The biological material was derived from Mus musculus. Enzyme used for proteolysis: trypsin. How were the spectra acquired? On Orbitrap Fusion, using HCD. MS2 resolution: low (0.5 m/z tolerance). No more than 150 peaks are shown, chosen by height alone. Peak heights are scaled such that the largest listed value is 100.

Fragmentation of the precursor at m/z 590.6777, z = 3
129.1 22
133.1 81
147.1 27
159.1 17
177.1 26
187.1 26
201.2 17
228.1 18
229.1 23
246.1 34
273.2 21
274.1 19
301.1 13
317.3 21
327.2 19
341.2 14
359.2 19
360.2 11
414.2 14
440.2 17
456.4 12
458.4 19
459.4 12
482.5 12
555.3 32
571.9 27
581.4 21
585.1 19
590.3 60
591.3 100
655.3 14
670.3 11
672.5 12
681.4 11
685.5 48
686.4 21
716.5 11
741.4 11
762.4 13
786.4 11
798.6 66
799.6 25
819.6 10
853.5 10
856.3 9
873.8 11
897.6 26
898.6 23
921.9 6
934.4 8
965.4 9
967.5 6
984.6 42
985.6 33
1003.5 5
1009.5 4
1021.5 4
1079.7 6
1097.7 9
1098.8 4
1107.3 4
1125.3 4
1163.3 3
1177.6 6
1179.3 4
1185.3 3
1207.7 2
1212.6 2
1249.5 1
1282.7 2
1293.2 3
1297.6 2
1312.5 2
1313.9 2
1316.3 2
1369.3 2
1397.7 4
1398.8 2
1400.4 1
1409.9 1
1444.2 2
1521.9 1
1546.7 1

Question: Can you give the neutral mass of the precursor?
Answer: The m/z less the proton mass (1.00728), all multiplied by 3, is 1769.011 Da.

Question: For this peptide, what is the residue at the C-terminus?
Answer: K, that is, lysine.

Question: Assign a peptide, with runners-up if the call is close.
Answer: GCIVDANLSVLNLVIVK
Confidence in the match: confident

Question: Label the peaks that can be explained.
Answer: 133.1 -> a2 | 798.6 -> y7 | 685.5 -> y6 | 984.6 -> y9 | 246.1 -> y2 or a3 | 985.6 -> y9 M+1 | 147.1 -> y1 | 187.1 -> b4 2+ | 897.6 -> y8 | 799.6 -> y7 M+1 | 129.1 -> y1-H2O | 686.4 -> y6 M+1 | 458.4 -> y4 | 359.2 -> y3 | 228.1 -> y2-H2O | 655.3 -> b7-H2O | 786.4 -> b8 | 1097.7 -> y10 | 1079.7 -> y10-H2O | 1098.8 -> y10 M+1 | 1397.7 -> y13 | 1282.7 -> y12 | 1398.8 -> y13 M+1

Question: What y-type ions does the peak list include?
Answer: y1, y3, y4, y6, y7, y8, y9, y10, y12 and y13.

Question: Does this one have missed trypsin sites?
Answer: No missed cleavages.